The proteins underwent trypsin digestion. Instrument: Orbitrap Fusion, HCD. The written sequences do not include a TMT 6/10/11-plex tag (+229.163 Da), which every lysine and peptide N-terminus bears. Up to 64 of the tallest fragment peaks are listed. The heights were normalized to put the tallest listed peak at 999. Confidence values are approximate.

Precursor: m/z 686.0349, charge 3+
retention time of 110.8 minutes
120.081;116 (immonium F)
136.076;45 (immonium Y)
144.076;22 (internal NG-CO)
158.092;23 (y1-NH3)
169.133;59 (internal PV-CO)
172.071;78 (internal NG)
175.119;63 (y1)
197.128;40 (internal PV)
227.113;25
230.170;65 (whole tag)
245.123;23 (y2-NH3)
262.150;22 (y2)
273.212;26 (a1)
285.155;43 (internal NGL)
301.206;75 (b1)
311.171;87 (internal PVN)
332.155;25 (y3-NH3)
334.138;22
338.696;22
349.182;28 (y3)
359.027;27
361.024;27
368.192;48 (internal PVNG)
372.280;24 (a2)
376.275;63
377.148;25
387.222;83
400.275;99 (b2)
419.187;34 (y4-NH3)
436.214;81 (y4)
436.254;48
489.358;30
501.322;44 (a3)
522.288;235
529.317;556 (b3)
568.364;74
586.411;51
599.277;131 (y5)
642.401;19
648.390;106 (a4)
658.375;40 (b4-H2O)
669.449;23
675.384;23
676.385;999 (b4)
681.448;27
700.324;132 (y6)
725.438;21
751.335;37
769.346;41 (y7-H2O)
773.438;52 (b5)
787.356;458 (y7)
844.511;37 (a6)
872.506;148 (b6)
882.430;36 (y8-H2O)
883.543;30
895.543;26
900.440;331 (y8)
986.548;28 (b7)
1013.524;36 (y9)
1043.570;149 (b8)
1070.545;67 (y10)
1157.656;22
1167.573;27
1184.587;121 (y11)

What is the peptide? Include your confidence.
1. AVEFPVNGLLSTYSSSR, probability 0.99

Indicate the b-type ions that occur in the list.
b1, b2, b3, b4, b5, b6, b7 and b8.